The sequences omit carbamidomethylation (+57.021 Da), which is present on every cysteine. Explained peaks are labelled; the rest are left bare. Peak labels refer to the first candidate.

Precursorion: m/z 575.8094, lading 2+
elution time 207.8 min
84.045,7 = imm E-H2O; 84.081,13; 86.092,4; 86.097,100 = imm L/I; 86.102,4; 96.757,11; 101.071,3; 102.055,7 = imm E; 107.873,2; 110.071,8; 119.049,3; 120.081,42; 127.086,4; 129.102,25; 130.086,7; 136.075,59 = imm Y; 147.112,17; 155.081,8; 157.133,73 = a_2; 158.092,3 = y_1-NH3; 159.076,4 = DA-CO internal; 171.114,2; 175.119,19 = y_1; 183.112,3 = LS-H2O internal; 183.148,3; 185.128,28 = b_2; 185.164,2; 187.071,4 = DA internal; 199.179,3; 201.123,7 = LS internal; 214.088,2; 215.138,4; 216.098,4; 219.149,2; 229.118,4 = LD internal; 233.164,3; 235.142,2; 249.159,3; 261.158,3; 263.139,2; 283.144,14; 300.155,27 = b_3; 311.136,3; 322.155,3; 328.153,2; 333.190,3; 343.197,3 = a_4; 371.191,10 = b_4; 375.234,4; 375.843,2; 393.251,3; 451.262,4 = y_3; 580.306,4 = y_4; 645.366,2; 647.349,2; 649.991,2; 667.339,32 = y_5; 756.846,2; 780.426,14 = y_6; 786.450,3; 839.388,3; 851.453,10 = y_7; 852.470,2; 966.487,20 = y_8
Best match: ALDALSEIYR
Match probability: 99%
Alternative assignments: -
PTMs: none
Calculated mass: 1149.6030 Da
Precursor error: +1.1 ppm
Matched intensity: 65%
Measured neutral mass: 1149.604 Da
Residues whose order the peaks leave open: A1-L2, I8-Y9

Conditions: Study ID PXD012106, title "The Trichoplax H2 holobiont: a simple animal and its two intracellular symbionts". The sample was taken from Trichoplax sp. H2. The sample: material: whole animals. Protein digestion was performed with trypsin. The spectra come from Q Exactive, and fragmentation was by HCD.